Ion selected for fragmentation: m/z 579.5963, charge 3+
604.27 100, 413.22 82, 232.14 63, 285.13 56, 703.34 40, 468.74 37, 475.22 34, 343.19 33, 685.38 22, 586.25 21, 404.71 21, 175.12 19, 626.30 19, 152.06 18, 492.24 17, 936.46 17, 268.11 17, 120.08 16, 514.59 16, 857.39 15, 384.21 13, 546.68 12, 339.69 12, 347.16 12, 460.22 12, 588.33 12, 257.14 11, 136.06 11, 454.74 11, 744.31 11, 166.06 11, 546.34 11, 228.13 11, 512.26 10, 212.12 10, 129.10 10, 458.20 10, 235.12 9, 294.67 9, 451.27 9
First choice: FHVQNLS[+79.9663]QVEQDGR
Reliability: 0.99
Modifications: phosphorylation on S7; Theoretical neutral mass: 1735.7679 Da; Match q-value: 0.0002
Labelled peaks:
120.08  imm F
175.12  y1
228.13  internal VQ
232.14  y2
257.14  a2
285.13  b2
347.16  y3
384.21  b3
404.71  b7-H3PO4^2
458.20  y4-NH3
468.74  b8-H3PO4^2
475.22  y4
512.26  b4
586.25  y5-H2O
604.27  y5
626.30  b5
703.34  y6
936.46  b8-H3PO4

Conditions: The material is from Homo sapiens. The peptides result from digestion with trypsin. For these measurements the instrument was Q Exactive Plus.